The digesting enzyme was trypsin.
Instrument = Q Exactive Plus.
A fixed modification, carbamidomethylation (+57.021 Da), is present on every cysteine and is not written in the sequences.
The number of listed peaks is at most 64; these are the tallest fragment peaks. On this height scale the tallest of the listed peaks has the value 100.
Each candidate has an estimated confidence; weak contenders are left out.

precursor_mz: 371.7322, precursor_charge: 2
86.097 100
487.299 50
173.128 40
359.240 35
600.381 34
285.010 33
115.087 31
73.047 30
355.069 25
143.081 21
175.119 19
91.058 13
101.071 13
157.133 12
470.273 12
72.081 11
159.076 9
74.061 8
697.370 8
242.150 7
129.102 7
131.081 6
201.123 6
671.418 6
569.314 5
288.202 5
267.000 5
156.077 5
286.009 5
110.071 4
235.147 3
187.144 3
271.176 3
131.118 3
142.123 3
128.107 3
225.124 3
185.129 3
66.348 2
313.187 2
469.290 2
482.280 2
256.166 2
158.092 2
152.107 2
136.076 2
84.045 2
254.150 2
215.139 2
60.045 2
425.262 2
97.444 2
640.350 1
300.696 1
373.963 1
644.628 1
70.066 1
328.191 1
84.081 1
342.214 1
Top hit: AALQALR
Conf.: low, 50%
Next best: AALQAIR (low, 50%)
These differ only by I and L, which have the same mass.
Explained peaks (first sequence): 175.119 is y1; 288.202 is y2; 359.240 is y3; 487.299 is y4; 600.381 is y5; 300.696 is y5 2+; 671.418 is y6; 143.081 is b2; 256.166 is b3; 158.092 is y1-NH3; 271.176 is y2-NH3; 342.214 is y3-NH3; 469.290 is y4-H2O; 470.273 is y4-NH3; 115.087 is a2; 157.133 is int(AL-CO); 185.129 is int(AL); 242.150 is int(LQ); 313.187 is int(ALQ); 84.045 is Imm-Q-NH3; 86.097 is Imm-L/I; 101.071 is Imm-Q
Likely interfering peptide: TVLTGASGHLR (3+, m/z 371.21): 201.123 is b2; 425.262 is y3; 482.280 is y4; 569.314 is y5; 640.350 is y6; 697.370 is y7